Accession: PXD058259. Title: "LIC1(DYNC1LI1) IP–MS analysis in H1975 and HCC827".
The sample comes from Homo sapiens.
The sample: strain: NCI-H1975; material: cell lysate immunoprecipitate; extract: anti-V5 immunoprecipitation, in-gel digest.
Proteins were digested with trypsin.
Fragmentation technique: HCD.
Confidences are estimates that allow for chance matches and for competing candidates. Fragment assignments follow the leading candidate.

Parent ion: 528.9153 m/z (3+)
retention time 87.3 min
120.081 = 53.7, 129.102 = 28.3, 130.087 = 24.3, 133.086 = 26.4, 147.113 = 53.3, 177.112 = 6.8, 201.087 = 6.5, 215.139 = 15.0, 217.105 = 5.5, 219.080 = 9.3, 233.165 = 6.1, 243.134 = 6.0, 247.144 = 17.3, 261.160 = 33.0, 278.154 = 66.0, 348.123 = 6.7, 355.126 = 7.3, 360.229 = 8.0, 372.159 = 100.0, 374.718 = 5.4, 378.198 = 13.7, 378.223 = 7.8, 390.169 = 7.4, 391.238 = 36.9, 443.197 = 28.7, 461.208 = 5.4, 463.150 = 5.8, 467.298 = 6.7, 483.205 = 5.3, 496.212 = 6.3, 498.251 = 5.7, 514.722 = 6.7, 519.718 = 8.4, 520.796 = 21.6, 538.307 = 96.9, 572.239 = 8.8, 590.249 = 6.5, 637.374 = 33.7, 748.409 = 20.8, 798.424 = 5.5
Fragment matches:
- 147.11: y1
- 278.15: y2
- 391.24: y3
- 538.31: y4
- 637.37: y5
- 498.25: y8(2+)
- 243.13: b2
- 390.17: b3
- 461.21: b4
- 590.25: b5
- 129.10: y1-H2O
- 130.09: y1-NH3
- 748.41: y6-NH3
- 372.16: b3-H2O
- 443.20: b4-H2O
- 572.24: b5-H2O
- 215.14: a2
- 201.09: internal AE
- 219.08: internal M[Oxidation]A
- 233.17: internal FL-CO
- 247.14: internal VF
- 261.16: internal FL
- 348.12: internal M[Oxidation]AE
- 360.23: internal VFL
- 463.15: internal M[Oxidation]AED
- 120.08: imm F
Interpretation: EIM[Oxidation]AEDDQVFLMK
Probability correct: 0.99
Not ruled out: none found
Modified residues: oxidation on M3
Elemental formula: C68H109N15O24S2
Precursor mass error: +1.9 ppm
Explained intensity: 84%
Backbone bonds with an ion: 9 of 12
Protein: Cytoplasmic dynein 1 light intermediate chain 1 (DYNC1LI1, Q9Y6G9)
Residues: 366-378
Stretches of unproven order: E1-I2, D6-Q8